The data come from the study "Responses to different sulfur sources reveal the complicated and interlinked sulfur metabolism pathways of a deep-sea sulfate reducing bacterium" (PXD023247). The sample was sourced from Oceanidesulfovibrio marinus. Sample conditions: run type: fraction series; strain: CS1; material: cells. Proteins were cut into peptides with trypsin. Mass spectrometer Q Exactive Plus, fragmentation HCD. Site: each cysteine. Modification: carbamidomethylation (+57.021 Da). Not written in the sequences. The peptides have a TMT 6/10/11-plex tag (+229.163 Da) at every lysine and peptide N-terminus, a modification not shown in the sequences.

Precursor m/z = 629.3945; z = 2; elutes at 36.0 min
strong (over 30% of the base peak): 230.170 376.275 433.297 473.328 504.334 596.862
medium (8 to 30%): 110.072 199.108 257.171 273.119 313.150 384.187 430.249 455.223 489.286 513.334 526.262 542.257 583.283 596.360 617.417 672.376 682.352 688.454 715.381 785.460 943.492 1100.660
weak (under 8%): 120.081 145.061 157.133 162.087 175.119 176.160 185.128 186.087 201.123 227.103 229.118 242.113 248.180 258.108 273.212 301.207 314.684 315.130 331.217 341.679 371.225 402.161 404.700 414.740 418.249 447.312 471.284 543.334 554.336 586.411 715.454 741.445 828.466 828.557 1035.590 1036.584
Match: AEIELPK
Confidence in the match: 0.99
Chemical formula: C52[13C]8H102N10[15N]2O16; Mass error: -0.1 ppm; Explained intensity: 24%; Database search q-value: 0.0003; Peptide ends: one end was not made by the enzyme; Order not shown by the fragments: none
Explained peaks: cleaved tag (230.17), y1 (376.28), y2 (473.33), b4 (672.38), b2 (430.25), b5 (785.46), y3 (586.41), b1 (301.21), b3 (543.33), a1 (273.21), y4 (715.45)